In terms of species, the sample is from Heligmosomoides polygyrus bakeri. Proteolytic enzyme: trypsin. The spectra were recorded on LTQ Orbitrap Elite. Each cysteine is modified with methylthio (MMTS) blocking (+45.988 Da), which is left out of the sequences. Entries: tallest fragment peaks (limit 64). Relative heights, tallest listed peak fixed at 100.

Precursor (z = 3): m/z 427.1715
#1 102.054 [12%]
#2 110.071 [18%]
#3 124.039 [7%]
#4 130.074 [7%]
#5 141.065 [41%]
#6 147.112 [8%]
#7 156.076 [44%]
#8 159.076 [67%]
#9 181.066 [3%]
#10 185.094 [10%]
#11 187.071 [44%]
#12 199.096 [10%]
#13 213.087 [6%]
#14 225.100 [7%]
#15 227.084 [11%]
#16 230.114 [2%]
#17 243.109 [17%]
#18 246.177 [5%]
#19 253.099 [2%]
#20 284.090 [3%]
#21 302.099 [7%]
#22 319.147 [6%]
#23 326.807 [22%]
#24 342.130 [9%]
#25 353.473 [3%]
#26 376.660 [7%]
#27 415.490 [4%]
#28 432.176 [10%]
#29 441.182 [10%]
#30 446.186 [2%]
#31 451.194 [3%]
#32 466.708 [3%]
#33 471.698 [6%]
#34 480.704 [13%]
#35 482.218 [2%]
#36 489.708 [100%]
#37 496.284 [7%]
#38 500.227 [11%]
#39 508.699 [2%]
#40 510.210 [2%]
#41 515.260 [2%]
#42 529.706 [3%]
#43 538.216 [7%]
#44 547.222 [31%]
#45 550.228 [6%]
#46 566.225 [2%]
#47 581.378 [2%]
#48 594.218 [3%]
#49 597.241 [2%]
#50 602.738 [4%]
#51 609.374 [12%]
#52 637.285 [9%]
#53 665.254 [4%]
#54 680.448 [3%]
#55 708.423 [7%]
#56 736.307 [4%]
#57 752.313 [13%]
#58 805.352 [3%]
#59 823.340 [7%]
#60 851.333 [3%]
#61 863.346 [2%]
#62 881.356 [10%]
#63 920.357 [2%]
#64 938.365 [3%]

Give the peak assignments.
ion	m/z
y1 +H	156.076
y2 +S	243.109
y4 +AW	500.227
y5 +H	637.285
y5^2	319.147
y6 +D	752.313
y6^2	376.660
y7 +E	881.356
y7^2	441.182
y8^2 +P	489.708
y8^3	326.807
y9^2 +D	547.222
b2 +GE	187.071
b3 +D	302.099
y2-18	225.100
y4-18	482.218
y7-18	863.346
y7-18^2	432.176
y8-18^2	480.704
y9-18^2	538.216
y10-18^2	602.738
b3-18	284.090
a2	159.076
int DP-28	185.094
int DP	213.087
int EDP	342.130
int DHAW	510.210
int PEDHA	550.228
int PEDHAW	736.307
imm(E)	102.054
imm(H)	110.071

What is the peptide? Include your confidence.
GEDPEDHAWSH
Posterior probability: 0.99